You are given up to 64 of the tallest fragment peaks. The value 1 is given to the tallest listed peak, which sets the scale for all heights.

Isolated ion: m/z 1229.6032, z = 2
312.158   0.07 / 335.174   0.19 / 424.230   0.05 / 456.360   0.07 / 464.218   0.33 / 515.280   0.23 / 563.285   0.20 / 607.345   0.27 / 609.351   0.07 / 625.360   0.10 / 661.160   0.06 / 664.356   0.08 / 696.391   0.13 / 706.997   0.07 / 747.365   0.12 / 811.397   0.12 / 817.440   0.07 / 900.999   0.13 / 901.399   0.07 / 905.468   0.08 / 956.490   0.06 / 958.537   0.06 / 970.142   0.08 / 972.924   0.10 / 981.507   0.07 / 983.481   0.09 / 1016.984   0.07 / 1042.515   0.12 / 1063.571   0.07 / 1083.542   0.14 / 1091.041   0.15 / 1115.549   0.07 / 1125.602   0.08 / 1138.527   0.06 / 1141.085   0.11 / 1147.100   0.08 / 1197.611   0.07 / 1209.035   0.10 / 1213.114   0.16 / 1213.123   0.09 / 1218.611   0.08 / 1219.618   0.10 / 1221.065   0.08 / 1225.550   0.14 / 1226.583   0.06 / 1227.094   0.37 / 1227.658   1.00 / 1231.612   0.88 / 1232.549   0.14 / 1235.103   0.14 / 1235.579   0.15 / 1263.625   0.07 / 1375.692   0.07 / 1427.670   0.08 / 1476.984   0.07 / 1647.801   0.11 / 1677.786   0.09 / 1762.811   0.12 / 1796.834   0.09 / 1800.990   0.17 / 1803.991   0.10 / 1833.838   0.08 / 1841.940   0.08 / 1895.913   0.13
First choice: (+26.02)-EGVITVADGNTLDNELEVVEGMK (unlikely)
Observed mass: 2457.192 Da
Peak labels: 312.158 (b3), 335.174 (y3), 464.218 (y4), 563.285 (y5), 607.345 (b6-H2O), 625.360 (b6), 696.391 (b7), 1083.542 (b11), 1375.692 (y12), 1647.801 (y15), 1762.811 (y16), 1796.834 (b17), 1833.838 (y17), 1895.913 (b18)

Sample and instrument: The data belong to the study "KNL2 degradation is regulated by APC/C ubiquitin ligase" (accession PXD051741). Derived from Arabidopsis thaliana. Experimental condition: extract: IgG bead affinity purification, in-gel tryptic digest. The digestion used trypsin. Spectra were acquired on maXis.